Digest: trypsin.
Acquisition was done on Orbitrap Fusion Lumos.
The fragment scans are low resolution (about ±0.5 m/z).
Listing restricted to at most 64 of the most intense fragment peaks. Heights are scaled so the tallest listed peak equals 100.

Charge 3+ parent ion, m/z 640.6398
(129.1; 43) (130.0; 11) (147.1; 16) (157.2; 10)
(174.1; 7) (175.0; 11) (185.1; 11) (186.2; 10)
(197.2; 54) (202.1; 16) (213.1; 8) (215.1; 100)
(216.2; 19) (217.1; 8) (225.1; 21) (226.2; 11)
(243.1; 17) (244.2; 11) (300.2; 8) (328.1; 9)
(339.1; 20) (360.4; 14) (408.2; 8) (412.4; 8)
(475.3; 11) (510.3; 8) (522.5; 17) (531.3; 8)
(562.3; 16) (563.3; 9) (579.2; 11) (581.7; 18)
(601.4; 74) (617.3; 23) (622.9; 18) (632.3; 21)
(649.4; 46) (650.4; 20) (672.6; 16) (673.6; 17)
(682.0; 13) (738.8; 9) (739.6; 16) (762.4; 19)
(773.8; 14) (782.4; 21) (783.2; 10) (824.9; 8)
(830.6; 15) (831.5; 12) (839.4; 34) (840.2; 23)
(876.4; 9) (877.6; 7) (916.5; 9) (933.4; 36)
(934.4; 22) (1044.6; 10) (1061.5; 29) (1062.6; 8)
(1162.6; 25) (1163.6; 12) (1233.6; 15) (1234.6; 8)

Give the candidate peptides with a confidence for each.
- EINSDQATQGNISSDRGK (confidence 99%)

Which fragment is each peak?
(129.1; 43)[y1-18] (130.0; 11)[none] (147.1; 16)[y1] (157.2; 10)[none]
(174.1; 7)[none] (175.0; 11)[none] (185.1; 11)[none] (186.2; 10)[none]
(197.2; 54)[none] (202.1; 16)[none] (213.1; 8)[none] (215.1; 100)[a2]
(216.2; 19)[none] (217.1; 8)[none] (225.1; 21)[b2-18] (226.2; 11)[none]
(243.1; 17)[b2] (244.2; 11)[none] (300.2; 8)[none] (328.1; 9)[none]
(339.1; 20)[b3-18] (360.4; 14)[y3] (408.2; 8)[none] (412.4; 8)[none]
(475.3; 11)[y4] (510.3; 8)[none] (522.5; 17)[none] (531.3; 8)[y10^2]
(562.3; 16)[y5] (563.3; 9)[none] (579.2; 11)[none] (581.7; 18)[y11^2]
(601.4; 74)[none] (617.3; 23)[y12^2] (622.9; 18)[none] (632.3; 21)[y6-17]
(649.4; 46)[y6] (650.4; 20)[y6 13C] (672.6; 16)[none] (673.6; 17)[none]
(682.0; 13)[none] (738.8; 9)[y14^2] (739.6; 16)[none] (762.4; 19)[y7]
(773.8; 14)[none] (782.4; 21)[y15^2] (783.2; 10)[none] (824.9; 8)[none]
(830.6; 15)[y16-18^2] (831.5; 12)[none] (839.4; 34)[y16^2] (840.2; 23)[none]
(876.4; 9)[y8] (877.6; 7)[none] (916.5; 9)[y9-17] (933.4; 36)[y9]
(934.4; 22)[y9 13C] (1044.6; 10)[b10 or y10-17] (1061.5; 29)[y10] (1062.6; 8)[y10 13C]
(1162.6; 25)[y11] (1163.6; 12)[y11 13C] (1233.6; 15)[y12] (1234.6; 8)[y12 13C]